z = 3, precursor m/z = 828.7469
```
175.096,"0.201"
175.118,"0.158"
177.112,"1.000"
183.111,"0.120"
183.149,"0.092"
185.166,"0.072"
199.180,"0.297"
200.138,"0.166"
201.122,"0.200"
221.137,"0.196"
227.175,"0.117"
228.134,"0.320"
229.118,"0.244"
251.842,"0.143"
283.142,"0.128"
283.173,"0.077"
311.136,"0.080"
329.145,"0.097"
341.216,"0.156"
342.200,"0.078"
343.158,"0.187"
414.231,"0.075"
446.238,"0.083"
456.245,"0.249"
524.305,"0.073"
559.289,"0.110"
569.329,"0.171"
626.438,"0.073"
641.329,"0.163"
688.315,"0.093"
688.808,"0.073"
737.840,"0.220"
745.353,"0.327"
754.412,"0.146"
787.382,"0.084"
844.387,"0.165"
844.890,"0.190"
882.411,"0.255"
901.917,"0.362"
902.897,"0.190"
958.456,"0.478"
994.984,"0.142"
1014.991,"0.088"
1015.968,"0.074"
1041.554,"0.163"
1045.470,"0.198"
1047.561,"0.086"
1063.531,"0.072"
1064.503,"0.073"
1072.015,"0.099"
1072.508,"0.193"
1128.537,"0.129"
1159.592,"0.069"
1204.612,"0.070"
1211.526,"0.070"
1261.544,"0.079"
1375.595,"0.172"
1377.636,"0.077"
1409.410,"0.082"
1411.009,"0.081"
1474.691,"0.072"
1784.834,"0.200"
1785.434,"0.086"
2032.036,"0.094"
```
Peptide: LDINLLDNVVNCLYHGEGAQQR
Est. probability: 0.99
Modifications: none; Monoisotopic mass: 2483.2227 Da; Mass error: -1.5 ppm; Explained intensity: 50%; Cleavages seen: 15 of 21; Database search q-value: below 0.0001; Species: Homo sapiens; Observed mass: 2483.219 Da; Stretches of unproven order: L1-D2, C12-L13, G16-E17, G18-Q21
Fragment ions: y(1) (175.118), y(5) (559.289), y(7) (745.353), y(8) (882.411), y(9) (1045.470), y(11) (1261.544), y(12) (1375.595), y(12)^2 (688.315), y(13) (1474.691), y(13)^2 (737.840), y(14)^2 (787.382), y(15)^2 (844.387), y(16)^2 (901.917), y(17)^2 (958.456), y(18)^2 (1014.991), y(19)^2 (1072.015), y(20)^2 (1128.537), b(2) (229.118), b(3) (342.200), b(4) (456.245), b(5) (569.329), y(16)-18 (1784.834), a(2) (201.122), DNV internal (329.145), INL internal (341.216), DIN internal (343.158), y(15)^2 isotope (844.890), y(19)^2 isotope (1072.508)

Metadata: The origin of the sample is Homo sapiens. For digestion, trypsin was used. Fragmentation by HCD; spectra measured on Q Exactive HF-X.